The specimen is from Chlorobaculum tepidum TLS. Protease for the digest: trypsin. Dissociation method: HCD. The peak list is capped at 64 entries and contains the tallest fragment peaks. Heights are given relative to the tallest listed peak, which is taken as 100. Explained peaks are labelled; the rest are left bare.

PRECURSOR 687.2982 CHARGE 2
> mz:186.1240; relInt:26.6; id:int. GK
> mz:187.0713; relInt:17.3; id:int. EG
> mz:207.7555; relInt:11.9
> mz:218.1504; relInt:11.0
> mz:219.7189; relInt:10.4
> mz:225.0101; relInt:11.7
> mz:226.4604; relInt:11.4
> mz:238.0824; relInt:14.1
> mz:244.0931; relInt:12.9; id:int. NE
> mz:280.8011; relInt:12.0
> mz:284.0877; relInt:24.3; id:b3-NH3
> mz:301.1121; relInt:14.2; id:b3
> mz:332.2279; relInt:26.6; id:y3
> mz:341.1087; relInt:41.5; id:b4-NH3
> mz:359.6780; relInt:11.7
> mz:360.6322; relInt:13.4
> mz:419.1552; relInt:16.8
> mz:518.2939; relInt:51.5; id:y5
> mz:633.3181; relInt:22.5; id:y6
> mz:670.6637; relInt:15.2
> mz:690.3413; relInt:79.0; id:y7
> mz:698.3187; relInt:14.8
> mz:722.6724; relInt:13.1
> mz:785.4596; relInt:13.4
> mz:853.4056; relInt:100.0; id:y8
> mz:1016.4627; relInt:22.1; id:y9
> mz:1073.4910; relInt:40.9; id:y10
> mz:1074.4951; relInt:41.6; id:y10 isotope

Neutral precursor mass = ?
Neutral mass = 2 × (m/z − 1.00728) = 1372.582 Da.

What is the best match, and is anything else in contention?
1. GNEGYYGDGEGKK	good, 90%

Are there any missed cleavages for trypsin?
The chain stayed uncut after K12, which makes 1.

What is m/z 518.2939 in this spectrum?
Assignment for m/z 518.2939: y5, i.e. the last 5 residues (GEGKK), charge 1+.

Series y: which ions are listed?
y3, y5, y6, y7, y8, y9 and y10.